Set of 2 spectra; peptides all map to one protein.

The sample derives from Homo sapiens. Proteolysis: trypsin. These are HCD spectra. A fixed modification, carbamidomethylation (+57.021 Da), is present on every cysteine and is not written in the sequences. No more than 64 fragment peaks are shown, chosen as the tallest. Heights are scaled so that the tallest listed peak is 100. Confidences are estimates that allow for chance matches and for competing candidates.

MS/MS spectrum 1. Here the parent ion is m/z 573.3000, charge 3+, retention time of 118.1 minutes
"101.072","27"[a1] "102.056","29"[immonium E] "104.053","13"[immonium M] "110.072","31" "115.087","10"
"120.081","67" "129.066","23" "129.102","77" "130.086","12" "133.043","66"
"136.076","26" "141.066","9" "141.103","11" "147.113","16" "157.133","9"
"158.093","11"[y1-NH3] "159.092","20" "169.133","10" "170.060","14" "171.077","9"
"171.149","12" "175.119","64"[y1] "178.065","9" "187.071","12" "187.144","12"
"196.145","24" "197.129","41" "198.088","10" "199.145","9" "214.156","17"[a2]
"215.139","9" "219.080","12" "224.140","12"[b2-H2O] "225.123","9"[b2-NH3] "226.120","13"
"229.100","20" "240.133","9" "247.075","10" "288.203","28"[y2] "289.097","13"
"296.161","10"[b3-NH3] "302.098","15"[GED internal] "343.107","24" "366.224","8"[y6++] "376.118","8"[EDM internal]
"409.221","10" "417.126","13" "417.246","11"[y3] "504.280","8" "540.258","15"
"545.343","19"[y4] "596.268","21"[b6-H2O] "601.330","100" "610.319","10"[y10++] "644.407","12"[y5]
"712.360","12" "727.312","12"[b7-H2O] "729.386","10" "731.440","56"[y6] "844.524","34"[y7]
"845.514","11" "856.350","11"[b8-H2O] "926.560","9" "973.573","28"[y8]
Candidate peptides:
#1 QLAGEDMEISVKELR - high

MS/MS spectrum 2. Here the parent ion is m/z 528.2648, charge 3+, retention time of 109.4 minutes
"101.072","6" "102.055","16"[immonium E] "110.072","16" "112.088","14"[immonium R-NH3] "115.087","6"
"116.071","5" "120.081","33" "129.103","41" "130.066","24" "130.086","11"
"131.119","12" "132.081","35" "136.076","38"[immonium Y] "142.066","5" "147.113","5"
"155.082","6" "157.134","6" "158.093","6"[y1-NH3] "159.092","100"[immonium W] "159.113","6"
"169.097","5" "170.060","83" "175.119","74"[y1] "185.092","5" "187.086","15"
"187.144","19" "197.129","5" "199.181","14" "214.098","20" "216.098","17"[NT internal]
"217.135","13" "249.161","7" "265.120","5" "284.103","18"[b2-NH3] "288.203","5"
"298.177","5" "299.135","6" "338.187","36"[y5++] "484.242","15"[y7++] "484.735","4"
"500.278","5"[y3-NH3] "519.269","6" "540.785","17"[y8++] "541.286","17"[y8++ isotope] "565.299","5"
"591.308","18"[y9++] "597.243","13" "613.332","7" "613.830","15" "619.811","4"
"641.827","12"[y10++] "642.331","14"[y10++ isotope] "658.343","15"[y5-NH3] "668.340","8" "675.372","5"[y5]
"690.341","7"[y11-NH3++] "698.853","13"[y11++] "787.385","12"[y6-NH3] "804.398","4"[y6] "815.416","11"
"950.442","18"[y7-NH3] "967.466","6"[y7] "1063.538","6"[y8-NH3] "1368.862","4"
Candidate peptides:
#1 WNTTLYEGTWRR - high

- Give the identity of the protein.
  Calpain-1 catalytic subunit (CAPN1, P07384).

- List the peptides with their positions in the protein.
  WNTTLYEGTWRR (366-377), QLAGEDMEISVKELR (553-567).

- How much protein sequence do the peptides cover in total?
  The peptides cover 27 of the 714 residues, i.e. 4%.